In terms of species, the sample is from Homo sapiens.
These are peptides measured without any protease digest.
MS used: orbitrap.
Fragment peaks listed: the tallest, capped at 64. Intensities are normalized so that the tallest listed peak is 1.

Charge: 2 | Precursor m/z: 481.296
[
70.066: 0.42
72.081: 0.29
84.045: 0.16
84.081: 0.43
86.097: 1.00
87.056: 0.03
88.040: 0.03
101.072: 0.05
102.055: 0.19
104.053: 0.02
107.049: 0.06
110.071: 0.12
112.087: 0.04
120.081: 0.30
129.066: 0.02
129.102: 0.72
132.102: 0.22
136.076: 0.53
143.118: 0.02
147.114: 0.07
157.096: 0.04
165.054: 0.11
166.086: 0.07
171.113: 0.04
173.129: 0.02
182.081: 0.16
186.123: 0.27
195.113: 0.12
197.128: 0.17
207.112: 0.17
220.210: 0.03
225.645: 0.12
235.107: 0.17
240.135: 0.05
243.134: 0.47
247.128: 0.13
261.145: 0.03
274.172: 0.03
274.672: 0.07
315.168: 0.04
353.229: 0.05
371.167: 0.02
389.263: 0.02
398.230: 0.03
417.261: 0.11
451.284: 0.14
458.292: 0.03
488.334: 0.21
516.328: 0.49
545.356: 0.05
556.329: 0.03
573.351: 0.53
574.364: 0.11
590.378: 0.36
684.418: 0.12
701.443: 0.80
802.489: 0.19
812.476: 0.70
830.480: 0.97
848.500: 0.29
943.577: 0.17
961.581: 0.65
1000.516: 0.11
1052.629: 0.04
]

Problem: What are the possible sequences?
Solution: RFLVGKEL - firm

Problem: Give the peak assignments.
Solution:
132.102	y1
261.145	y2
417.261	b3
516.328	b4
573.351	b5
701.443	b6
830.480	b7
243.134	y2-H2O
556.329	b5-NH3
684.418	b6-NH3
812.476	b7-H2O
389.263	a3
488.334	a4
545.356	a5
802.489	a7
961.581	prec
129.102	internal VG-CO
157.096	internal VG
186.123	internal GK
315.168	internal GKE
72.081	imm V
84.045	imm E-H2O
84.081	imm K-NH3
86.097	imm L/I
102.055	imm E
112.087	imm R-NH3
120.081	imm F

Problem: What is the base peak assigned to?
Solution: The ion at m/z 86.097 is imm L/I, corresponding to the immonium ion of leucine or isoleucine.

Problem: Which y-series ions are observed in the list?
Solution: y1 and y2.